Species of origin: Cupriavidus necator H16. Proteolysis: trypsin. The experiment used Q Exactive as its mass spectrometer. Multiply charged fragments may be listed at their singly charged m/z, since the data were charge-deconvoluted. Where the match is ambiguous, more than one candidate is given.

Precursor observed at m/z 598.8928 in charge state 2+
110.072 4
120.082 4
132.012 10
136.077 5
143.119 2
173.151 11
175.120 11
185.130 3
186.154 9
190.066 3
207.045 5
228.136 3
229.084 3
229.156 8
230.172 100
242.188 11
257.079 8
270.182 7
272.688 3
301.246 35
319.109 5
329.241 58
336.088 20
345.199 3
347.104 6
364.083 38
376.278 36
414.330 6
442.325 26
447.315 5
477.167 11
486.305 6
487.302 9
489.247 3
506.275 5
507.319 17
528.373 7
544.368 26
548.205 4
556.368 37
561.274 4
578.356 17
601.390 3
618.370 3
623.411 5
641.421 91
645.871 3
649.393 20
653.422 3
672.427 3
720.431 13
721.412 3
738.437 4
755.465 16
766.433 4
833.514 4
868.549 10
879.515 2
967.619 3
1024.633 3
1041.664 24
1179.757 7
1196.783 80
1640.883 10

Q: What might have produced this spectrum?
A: {"[+229.1629]-VINPPAK[+229.1629]": "high, 99%"}

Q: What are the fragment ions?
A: 376.278: y1, 447.315: y2, 544.368: y3, 641.421: y4, 755.465: y5, 868.549: y6, 329.241: b1, 442.325: b2, 556.368: b3, 653.422: b4, 623.411: y4-H2O, 738.437: y5-NH3, 301.246: a1, 414.330: a2, 528.373: a3, 1196.783: precursor, 230.172: whole tag

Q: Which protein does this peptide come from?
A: Poly(3-hydroxyalkanoate) polymerase subunit PhaC (phaC, P23608), residues 512 to 518.